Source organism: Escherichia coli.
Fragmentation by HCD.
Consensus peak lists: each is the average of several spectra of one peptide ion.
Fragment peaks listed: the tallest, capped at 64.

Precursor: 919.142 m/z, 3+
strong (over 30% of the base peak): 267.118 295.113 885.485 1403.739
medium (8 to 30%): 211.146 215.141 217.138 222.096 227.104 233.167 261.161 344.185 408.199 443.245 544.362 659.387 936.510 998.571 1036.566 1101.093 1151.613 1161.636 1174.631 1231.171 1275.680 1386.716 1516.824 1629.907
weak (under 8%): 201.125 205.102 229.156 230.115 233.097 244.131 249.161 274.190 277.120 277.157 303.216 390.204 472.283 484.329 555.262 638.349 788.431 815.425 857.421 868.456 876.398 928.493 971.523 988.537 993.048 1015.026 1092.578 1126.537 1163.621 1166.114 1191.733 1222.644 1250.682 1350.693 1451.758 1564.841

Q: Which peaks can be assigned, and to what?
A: 303.22 is y2 | 544.36 is y4 | 659.39 is y5 | 788.43 is y6 | 885.49 is y7 | 443.25 is y7++ | 998.57 is y8 | 1161.64 is y9 | 1275.68 is y10 | 638.35 is y10++ | 1403.74 is y11 | 1516.82 is y12 | 1629.91 is y13 | 936.51 is y15++ | 993.05 is y16++ | 1036.57 is y17++ | 1101.09 is y18++ | 1174.63 is y19++ | 1231.17 is y20++ | 295.11 is b2 | 408.20 is b3 | 555.26 is b4 | 1126.54 is b9 | 868.46 is y7-NH3 | 1386.72 is y11-NH3 | 1092.58 is y18-NH3++ | 1166.11 is y19-NH3++ | 1222.64 is y20-NH3++ | 267.12 is a2 | 201.13 is int SL | 211.15 is int LP | 227.10 is int PE | 233.17 is int LF-CO | 249.16 is int YL-CO | 261.16 is int LF | 277.12 is int FE | 277.16 is int YL | 390.20 is int LFE

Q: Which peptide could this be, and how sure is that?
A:
- MYLFESLNQLIQNYLPEDQIKR (near certain)

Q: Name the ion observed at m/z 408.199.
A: m/z 408.199 is due to b3, that is, the first 3 residues (MYL), charge 1+.

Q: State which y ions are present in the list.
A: y2, y4, y5, y6, y7, y8, y9, y10, y11, y12, y13, y15, y16, y17, y18, y19 and y20.

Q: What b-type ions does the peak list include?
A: b2, b3, b4 and b9.